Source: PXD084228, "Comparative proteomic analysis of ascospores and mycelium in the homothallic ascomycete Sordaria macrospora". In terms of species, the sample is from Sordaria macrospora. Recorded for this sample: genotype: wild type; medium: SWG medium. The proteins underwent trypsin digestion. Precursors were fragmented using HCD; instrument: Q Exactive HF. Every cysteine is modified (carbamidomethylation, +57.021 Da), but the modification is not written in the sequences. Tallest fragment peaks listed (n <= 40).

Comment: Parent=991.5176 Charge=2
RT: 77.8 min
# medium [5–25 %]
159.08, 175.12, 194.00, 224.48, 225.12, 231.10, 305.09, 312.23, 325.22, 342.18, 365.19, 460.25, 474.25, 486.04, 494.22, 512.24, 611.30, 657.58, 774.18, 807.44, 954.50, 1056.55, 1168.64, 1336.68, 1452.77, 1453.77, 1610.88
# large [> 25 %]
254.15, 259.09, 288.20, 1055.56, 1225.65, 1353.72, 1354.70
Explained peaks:
| m/z | ion |
|---|---|
| 175.12 | y1+ |
| 288.20 | y2+ |
| 460.25 | y4+ |
| 807.44 | y7+ |
| 954.50 | y8+ |
| 1055.56 | y9+ |
| 1168.64 | y10+ |
| 1225.65 | y11+ |
| 1353.72 | y12+ |
| 1452.77 | y13+ |
| 1610.88 | y15+ |
| 259.09 | b2+ |
| 1336.68 | y12-NH3+ |
| 512.24 | b5-H2O+ |
| 611.30 | b6-H2O+ |
| 231.10 | a2+ |
| 159.08 | int(GT) |
| 1453.77 | y13+ M+1 |
Plausible peptides: {"EELGTVQGLTFTFVGDLR": "99%"}
PTMs: none | Elemental formula: C89H140N22O29 | Theoretical neutral mass: 1981.0157 Da | Explained intensity: 74% | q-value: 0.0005 | Species: Sordaria macrospora | Order taken from the database: G4-T5, T12-V14, G15-D16